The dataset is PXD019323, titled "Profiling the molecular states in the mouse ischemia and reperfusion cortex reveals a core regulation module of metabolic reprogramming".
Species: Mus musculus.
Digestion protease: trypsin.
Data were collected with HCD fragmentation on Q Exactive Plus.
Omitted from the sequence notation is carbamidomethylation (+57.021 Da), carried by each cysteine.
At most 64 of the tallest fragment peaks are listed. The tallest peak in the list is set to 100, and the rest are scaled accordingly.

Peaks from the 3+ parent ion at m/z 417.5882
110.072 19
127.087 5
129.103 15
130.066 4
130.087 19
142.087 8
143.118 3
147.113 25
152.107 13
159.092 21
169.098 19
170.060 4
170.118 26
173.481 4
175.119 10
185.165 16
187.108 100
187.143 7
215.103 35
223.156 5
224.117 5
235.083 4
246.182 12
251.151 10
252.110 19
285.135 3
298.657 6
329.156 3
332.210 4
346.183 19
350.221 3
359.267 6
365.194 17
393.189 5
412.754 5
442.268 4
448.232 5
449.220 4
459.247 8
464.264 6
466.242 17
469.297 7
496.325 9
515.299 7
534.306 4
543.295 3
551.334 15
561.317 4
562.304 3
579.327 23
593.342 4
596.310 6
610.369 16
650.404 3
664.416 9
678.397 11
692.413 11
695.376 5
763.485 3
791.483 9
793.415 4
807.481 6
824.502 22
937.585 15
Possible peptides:
- VDVLK[hydroxyisobutyryl]NHLVK, 0.90
Modified residues: hydroxyisobutyrylation on K5; Formula: C57H99N15O16; Share of listed intensity explained: 58%; Backbone bonds with an ion: 8 of 9; Measured neutral mass: 1249.743 Da; Residues whose order the peaks leave open: V1-D2
What each peak is:
a2 187.108
b2 215.103
y1 147.113
int LK[hydroxyisobutyryl]NH 579.327
y6 824.502
imm. H 110.072
int NH 252.110
y1-NH3 130.087
int NHL 365.194
int K[hydroxyisobutyryl]NH 466.242
y5 610.369
y1-H2O 129.103
y7 937.585
y2 246.182
int HL 251.151
y4 496.325
y7++ 469.297
int NHLV 464.264
y3 359.267
y6-NH3 807.481
y6++ 412.754
int NH-CO 224.117
int HL-CO 223.156
int LK[hydroxyisobutyryl]N 442.268
y5-NH3 593.342
int HLV 350.221